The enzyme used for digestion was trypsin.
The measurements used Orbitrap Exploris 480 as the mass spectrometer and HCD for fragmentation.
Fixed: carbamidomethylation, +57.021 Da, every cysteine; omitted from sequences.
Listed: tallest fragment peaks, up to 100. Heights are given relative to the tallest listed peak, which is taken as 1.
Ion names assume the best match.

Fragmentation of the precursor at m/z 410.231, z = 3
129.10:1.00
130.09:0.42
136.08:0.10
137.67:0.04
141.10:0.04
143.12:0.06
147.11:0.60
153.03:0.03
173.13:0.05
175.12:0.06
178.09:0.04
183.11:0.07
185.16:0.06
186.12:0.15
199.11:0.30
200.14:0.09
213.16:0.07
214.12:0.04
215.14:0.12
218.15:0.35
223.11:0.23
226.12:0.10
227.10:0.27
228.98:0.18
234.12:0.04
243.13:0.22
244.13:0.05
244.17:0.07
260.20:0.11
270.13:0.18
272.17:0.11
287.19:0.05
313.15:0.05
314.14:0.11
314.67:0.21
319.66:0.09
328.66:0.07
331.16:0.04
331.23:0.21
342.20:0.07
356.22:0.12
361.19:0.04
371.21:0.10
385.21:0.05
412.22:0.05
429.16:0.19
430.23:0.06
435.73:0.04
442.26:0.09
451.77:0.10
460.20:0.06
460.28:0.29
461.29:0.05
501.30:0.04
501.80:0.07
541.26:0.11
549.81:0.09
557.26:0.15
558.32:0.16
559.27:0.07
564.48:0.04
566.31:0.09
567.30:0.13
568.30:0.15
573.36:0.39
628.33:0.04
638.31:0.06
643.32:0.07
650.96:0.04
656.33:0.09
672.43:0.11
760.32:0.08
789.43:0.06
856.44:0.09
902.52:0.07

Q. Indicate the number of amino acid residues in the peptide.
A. A total of 11 residues.

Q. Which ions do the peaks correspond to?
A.
* 147.11 = y1 +K
* 218.15 = y2 +A
* 331.23 = y3 +L
* 460.28 = y4 +E
* 573.36 = y5 +I
* 287.19 = y5²⁺
* 672.43 = y6 +V
* 501.80 = y9²⁺ +SDK
* 566.31 = y10²⁺ +E
* 227.10 = b2 +PE
* 314.14 = b3 +S
* 429.16 = b4 +D
* 557.26 = b5 +K
* 656.33 = b6 +V
* 328.66 = b6²⁺
* 385.21 = b7²⁺ +I
* 129.10 = y1-H2O
* 130.09 = y1-NH3
* 200.14 = y2-H2O
* 442.26 = y4-H2O
* 270.13 = b5-H2O²⁺
* 638.31 = b6-H2O
* 319.66 = b6-H2O²⁺
* 199.11 = a2
* 628.33 = a6
* 185.16 = VI-CO internal
* 213.16 = VI internal
* 215.14 = IE-CO internal
* 243.13 = IE internal
* 313.15 = SDK-H2O internal
* 331.16 = SDK internal
* 342.20 = VIE internal
* 356.22 = IEL internal
* 430.23 = SDKV internal
* 460.20 = ESDK internal

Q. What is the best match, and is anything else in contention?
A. PESDKVIELAK [high, 99%]

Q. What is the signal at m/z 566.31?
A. m/z 566.31 = y10²⁺; the last 10 residues (ESDKVIELAK), charge 2+.

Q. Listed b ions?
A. b2, b3, b4, b5, b6 and b7.